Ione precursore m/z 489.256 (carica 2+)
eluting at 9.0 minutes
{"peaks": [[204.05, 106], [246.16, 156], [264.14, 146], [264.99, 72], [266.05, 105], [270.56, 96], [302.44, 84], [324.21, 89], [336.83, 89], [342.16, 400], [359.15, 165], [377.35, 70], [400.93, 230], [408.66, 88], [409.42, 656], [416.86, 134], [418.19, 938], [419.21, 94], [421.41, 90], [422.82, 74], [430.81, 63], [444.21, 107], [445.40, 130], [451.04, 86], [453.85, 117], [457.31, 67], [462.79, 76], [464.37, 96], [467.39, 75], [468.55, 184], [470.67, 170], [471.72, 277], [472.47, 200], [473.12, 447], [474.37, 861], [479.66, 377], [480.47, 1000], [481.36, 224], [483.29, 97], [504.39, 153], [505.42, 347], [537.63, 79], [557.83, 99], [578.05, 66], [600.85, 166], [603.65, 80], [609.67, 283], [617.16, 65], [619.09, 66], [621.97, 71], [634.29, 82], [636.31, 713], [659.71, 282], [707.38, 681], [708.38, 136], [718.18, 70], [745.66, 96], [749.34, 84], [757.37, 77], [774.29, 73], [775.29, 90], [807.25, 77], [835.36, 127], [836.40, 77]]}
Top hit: AAQAYPTAGK
Probability correct: 0.99
Other contenders: -
Mods: none
Molecular formula: C43H68N12O14
Theoretical neutral mass: 976.4978 Da
Explained intensity: 41%
Bonds covered: 6 of 9
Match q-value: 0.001
Taxon: Eubacterium maltosivorans
Precursor neutral mass: 976.497 Da
Peak assignments: 204.05 is y2, 473.12 is y5, 636.31 is y6, 707.38 is y7, 835.36 is y8, 418.19 is y8^2, 453.85 is y9^2, 342.16 is b4, 774.29 is b8, 359.15 is y4-NH3, 324.21 is b4-H2O, 757.37 is b8-NH3, 480.47 is p-H2O^2, 708.38 is y7 isotope, 836.40 is y8 isotope

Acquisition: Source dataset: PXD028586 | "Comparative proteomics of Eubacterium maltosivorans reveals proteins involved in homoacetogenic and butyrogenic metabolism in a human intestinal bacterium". Taxon: Eubacterium maltosivorans. Sample conditions: material: cells; time: late exponential phase. The protease here was trypsin. MS2 spectra: CID, acquired on LTQ Orbitrap. Expect fragment mass errors of up to 0.5 m/z.